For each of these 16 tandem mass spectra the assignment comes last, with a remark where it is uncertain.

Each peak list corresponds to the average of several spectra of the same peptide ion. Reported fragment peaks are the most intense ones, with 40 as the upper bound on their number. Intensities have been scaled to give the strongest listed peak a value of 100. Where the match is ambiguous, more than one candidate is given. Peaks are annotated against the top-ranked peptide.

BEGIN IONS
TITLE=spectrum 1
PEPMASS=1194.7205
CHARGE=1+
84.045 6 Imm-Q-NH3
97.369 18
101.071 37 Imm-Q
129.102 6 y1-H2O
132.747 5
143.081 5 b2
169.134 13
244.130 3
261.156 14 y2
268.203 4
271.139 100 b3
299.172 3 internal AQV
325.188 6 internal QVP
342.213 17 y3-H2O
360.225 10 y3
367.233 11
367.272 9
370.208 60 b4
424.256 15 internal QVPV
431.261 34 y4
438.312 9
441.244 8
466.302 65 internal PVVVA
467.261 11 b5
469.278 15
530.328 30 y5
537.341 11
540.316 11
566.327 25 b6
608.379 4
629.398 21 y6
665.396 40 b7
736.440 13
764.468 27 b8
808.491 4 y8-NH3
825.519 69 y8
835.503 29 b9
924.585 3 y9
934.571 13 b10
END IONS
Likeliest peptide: AAQVPVVVAVNK
Reliability: 99%
Explained intensity: 83%

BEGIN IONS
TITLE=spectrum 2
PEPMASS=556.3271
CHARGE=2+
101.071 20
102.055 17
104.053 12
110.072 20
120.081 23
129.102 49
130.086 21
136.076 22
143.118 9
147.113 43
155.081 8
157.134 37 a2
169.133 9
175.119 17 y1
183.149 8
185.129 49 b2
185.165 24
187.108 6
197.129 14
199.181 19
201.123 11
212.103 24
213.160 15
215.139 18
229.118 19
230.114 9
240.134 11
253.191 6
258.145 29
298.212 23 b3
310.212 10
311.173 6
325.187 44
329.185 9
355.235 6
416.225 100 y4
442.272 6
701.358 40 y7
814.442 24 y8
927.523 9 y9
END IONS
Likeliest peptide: AIILGIDPGSR
Reliability: 99%
Explained intensity: 35%

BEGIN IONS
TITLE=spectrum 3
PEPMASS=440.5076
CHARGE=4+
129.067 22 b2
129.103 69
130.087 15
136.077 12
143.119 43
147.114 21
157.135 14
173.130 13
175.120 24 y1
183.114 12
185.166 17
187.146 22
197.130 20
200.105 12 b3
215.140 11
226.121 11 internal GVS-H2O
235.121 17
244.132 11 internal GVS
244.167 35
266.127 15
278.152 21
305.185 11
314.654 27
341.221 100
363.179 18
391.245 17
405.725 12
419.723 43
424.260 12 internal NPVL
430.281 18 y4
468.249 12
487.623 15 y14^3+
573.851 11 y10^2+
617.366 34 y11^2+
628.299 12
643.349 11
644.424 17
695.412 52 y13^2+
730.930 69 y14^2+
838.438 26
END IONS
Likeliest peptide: AGAVAGVSHLRNPVLAAR
Reliability: 90%
Explained intensity: 31%

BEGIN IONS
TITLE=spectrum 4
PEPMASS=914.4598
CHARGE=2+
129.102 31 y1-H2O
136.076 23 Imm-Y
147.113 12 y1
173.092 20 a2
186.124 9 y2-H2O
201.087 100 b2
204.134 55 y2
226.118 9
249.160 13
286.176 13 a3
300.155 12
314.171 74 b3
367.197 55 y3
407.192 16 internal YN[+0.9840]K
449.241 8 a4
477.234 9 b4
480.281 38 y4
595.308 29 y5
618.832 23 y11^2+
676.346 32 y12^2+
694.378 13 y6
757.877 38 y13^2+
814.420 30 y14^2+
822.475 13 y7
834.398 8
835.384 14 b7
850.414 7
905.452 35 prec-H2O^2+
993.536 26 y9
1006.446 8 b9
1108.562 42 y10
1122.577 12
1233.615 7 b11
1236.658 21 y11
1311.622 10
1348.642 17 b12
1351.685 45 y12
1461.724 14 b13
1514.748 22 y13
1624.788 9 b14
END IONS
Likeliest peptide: AEIYN[+0.9840]KDGNKVDLYGK
Reliability: 99%
Explained intensity: 93%

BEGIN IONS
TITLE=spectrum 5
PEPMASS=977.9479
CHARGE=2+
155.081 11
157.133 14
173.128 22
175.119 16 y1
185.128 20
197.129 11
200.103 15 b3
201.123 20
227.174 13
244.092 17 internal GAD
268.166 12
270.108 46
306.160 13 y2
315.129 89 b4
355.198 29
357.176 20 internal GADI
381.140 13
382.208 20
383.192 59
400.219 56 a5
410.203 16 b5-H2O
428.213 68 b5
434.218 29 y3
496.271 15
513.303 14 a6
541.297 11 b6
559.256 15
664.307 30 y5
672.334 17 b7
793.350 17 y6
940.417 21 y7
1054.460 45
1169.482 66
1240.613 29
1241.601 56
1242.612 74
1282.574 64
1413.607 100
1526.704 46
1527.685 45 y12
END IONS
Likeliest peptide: AGADIIMLDN[+0.9840]FETEQMR
Reliability: 99%
Explained intensity: 38%

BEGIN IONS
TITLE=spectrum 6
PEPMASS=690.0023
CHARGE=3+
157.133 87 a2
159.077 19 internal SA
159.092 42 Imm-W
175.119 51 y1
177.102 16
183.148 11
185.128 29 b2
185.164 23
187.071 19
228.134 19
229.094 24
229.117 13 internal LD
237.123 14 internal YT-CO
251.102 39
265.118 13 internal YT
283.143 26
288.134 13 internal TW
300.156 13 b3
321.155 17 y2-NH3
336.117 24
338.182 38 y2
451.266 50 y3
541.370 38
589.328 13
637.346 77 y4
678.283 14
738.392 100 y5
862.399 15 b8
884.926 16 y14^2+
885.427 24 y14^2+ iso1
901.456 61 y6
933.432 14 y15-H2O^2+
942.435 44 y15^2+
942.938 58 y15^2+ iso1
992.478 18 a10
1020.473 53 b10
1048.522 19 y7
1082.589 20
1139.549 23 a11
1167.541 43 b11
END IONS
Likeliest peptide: ALDSFRGDSAFYTWLYR
Reliability: 99%
Explained intensity: 77%

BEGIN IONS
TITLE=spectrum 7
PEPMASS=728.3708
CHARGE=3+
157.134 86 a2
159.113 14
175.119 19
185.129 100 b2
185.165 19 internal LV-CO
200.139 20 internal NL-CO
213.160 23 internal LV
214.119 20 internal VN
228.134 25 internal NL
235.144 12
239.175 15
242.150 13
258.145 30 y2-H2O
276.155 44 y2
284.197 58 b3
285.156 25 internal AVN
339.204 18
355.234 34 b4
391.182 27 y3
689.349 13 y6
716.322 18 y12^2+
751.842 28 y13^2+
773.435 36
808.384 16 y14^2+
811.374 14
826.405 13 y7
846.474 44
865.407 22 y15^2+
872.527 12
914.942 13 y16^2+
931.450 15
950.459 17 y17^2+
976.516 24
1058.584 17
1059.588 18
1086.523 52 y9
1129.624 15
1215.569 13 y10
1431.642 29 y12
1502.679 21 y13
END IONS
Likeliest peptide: ALVAVNLASEEPYHNALN[+0.9840]EK
Reliability: 98%
Explained intensity: 73%

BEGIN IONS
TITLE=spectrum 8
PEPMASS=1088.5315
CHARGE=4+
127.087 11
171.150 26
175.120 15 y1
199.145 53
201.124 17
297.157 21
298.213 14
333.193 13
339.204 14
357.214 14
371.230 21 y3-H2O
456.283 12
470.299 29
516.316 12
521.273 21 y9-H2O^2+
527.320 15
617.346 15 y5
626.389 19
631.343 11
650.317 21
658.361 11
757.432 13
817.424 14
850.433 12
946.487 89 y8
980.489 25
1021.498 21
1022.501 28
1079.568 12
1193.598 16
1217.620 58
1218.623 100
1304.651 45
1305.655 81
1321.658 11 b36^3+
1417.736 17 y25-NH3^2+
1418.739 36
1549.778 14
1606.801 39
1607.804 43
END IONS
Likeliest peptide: AKGDALEMLDREGNPIESQFNYTLEPAQSSLPMTPMTLR
Reliability: 60%

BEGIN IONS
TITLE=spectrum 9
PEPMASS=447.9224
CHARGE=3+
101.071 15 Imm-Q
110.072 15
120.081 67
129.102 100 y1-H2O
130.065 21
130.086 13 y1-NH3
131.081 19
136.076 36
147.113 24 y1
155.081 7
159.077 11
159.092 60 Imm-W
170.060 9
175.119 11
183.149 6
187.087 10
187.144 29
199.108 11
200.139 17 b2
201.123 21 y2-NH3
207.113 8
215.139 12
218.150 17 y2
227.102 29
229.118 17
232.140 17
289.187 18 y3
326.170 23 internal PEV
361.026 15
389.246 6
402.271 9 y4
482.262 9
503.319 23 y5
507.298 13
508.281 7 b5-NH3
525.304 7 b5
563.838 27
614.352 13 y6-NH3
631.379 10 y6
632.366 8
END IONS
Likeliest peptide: AKPEVWQTLAAK
Reliability: 99%
Explained intensity: 48%

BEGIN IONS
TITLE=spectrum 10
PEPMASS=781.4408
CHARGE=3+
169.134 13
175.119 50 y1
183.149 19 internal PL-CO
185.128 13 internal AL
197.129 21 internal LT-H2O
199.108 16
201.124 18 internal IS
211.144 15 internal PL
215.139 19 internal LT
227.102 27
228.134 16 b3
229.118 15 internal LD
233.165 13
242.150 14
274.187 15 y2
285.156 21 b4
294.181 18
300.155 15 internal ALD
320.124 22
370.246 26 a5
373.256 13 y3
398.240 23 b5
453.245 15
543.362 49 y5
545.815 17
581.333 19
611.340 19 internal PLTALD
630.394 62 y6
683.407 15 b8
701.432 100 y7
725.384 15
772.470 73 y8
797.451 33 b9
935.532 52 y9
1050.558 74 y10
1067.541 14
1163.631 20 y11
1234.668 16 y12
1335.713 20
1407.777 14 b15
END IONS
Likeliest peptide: AGVGISVVNPLTALDYAASGLVVR
Reliability: 99%
Explained intensity: 79%

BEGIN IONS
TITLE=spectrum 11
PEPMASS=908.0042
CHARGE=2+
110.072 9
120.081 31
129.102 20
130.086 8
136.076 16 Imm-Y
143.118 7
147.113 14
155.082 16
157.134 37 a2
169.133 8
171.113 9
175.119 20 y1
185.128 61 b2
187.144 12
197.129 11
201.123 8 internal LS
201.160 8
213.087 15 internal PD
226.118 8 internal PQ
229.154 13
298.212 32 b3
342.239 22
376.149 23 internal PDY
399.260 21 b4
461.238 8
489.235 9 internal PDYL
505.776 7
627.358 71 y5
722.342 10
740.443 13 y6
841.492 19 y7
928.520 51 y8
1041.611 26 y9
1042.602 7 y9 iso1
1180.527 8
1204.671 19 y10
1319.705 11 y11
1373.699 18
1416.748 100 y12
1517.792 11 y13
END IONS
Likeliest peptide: AILTPDYLSTLPQLNR
Reliability: 99%
Explained intensity: 71%

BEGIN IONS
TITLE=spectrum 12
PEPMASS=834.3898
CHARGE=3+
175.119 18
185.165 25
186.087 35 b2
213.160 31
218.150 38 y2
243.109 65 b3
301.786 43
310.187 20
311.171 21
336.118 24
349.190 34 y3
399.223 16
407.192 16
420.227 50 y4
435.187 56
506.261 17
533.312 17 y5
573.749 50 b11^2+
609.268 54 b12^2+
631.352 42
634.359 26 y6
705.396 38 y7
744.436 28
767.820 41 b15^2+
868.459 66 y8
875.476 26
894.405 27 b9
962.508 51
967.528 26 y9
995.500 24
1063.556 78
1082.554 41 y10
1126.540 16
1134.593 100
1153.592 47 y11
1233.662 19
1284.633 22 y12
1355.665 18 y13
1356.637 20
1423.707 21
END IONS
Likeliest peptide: ANGIEHSNAHDAMADVYATIAMAK
Reliability: 99%
Explained intensity: 49%

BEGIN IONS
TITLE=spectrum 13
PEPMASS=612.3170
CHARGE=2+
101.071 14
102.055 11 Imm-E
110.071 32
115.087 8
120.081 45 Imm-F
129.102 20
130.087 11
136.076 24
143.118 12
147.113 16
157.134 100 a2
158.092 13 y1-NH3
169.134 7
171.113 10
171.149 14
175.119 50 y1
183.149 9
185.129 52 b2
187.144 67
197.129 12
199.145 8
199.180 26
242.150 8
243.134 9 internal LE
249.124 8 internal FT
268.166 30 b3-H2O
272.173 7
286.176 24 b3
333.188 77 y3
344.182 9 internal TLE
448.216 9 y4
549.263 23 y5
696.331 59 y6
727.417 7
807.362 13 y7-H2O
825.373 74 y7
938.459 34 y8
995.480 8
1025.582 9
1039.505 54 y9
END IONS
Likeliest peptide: AITLEFTDGTR
Reliability: 99%
Explained intensity: 68%

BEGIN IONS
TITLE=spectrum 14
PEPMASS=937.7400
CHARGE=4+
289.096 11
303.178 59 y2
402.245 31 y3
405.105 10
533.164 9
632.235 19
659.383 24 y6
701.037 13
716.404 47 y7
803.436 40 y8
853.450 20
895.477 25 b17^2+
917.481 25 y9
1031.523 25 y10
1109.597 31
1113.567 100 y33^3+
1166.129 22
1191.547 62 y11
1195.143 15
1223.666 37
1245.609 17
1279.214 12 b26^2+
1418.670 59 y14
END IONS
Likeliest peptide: ALKPLGREPHSVIGSSC[+57.0215]IGASVIGGIC[+57.0215]NNSGGSLVQR
Reliability: 90%
Explained intensity: 71%

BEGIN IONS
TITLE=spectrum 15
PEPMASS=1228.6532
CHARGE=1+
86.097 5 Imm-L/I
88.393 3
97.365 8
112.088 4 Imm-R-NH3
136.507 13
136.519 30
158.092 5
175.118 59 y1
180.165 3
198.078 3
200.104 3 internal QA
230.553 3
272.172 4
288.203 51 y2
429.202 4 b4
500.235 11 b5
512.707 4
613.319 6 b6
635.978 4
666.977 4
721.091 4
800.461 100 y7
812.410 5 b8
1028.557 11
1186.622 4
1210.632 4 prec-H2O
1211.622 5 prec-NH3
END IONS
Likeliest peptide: AELDALQAEIR
Reliability: 99%
Explained intensity: 72%

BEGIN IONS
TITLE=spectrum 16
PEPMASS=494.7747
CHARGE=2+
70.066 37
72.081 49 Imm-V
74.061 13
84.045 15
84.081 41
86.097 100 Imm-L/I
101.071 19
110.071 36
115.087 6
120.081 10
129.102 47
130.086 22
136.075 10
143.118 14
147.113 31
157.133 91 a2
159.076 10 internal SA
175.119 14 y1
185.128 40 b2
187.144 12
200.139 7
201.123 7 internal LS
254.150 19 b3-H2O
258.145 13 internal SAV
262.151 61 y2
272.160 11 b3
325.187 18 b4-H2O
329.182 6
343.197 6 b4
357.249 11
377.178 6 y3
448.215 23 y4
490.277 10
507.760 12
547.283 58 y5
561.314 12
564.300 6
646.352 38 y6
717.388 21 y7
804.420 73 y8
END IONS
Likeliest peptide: ALSAVVADSR
Reliability: 99%
Explained intensity: 64%

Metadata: In terms of species, the sample is from Escherichia coli. The fragments were produced by HCD.